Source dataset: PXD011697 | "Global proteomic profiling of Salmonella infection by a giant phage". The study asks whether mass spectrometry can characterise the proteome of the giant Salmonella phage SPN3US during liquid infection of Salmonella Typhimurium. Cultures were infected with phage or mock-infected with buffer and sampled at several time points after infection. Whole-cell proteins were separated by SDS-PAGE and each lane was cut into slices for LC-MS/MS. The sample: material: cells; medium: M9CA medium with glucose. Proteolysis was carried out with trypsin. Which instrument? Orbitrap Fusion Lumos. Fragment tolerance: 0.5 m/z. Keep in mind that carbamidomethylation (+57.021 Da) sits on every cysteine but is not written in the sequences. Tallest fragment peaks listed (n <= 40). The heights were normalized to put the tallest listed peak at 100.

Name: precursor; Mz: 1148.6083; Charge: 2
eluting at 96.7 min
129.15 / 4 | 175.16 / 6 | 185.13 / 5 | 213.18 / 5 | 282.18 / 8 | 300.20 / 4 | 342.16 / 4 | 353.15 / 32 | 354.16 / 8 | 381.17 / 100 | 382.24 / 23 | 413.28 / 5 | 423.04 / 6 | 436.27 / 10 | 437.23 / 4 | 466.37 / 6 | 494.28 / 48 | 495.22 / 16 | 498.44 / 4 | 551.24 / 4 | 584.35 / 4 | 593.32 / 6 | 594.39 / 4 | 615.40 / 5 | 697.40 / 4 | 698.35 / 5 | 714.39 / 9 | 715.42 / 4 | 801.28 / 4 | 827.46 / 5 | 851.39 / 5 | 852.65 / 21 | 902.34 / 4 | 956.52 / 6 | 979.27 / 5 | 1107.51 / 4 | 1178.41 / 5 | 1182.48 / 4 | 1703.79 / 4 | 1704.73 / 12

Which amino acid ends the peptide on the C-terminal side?
R, arginine.

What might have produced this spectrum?
[Gln->pyro-Glu]-QVAVLVPTTLLAQQHYDNFR
Certainty: very strong

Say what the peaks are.
y1: 175.16
b3: 282.18
a4: 353.15
b4: 381.17
b4 isotope: 382.24
y3: 436.27
y3 isotope: 437.23
a5: 466.37
b5: 494.28
b5 isotope: 495.22
y4: 551.24
b6: 593.32
y5-17: 697.40
y5: 714.39
y5 isotope: 715.42
y6: 851.39
y14^2+: 852.65
y8: 1107.51
y9: 1178.41
y14: 1703.79

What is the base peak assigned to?
m/z 381.17 represents b4, namely the first 4 residues (QVAV), charge 1+.

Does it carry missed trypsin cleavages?
No missed cleavages.

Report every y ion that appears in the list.
y1, y3, y4, y5, y6, y8, y9 and y14.